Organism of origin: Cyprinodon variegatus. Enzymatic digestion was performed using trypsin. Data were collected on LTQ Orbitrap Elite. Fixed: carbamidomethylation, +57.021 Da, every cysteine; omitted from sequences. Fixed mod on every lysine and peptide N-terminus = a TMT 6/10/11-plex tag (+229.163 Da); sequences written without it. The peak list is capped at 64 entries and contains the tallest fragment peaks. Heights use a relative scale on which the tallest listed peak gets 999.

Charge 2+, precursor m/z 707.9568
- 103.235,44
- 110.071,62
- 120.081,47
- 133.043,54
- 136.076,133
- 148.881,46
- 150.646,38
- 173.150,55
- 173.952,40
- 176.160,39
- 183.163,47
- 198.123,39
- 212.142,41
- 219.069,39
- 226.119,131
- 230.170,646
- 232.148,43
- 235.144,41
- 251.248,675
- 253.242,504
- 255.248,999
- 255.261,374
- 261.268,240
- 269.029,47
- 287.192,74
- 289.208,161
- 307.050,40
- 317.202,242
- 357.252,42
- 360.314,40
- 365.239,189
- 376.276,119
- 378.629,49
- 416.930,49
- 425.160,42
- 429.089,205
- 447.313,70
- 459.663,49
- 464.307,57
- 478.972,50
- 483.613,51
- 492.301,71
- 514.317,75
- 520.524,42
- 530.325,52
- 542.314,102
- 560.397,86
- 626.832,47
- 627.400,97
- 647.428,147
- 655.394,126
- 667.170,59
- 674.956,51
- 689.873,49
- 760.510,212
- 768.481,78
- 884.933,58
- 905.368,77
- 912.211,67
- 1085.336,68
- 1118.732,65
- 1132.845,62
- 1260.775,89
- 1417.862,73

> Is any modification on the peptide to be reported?
Negative.

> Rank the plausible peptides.
SPQLLSLAK
Estimated confidence: 99%

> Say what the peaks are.
376.276 is y1+, 447.313 is y2+, 560.397 is y3+, 647.428 is y4+, 760.510 is y5+, 317.202 is b1+, 542.314 is b3+, 655.394 is b4+, 768.481 is b5+, 289.208 is a1+, 514.317 is a3+, 627.400 is a4+, 230.170 is cleaved tag